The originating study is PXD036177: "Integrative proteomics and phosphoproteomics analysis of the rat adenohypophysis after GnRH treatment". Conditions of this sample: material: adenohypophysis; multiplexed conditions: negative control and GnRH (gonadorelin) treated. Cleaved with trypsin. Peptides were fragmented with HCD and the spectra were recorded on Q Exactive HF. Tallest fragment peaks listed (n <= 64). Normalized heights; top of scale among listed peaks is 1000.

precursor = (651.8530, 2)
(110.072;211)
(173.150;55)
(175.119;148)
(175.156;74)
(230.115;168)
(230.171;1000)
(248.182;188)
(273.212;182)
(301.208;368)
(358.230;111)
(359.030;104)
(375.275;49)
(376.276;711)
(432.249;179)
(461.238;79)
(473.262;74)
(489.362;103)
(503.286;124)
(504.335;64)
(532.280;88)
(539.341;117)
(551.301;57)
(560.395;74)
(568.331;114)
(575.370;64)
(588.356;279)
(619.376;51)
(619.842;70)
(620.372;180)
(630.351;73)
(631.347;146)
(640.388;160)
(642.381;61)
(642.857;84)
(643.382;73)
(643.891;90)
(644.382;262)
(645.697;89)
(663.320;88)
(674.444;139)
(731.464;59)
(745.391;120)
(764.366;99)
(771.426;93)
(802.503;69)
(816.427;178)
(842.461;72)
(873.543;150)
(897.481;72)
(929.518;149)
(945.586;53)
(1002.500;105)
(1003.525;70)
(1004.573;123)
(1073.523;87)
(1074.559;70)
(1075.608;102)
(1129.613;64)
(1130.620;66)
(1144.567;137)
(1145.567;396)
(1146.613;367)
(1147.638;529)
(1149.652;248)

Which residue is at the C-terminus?
That is lysine (K).

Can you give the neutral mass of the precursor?
That works out to 1301.691 Da: (m/z − 1.00728) × 2.

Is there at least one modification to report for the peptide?
Yes, it is modified: a TMT 6/10/11-plex tag on the N-terminus, carbamidomethylation on C2 and a TMT 6/10/11-plex tag on K7.

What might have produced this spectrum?
[TMT6plex]-AC[Carbamidomethyl]AMTYK[TMT6plex]
ID confidence: 0.99

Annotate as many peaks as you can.
y1 (376.276), y2 (539.341), y3 (640.388), y4 (771.426), y5 (842.461), y6 (1002.500), b1 (301.208), b2 (461.238), b3 (532.280), b4 (663.320), b5 (764.366), a1 (273.212), intact tag (230.171)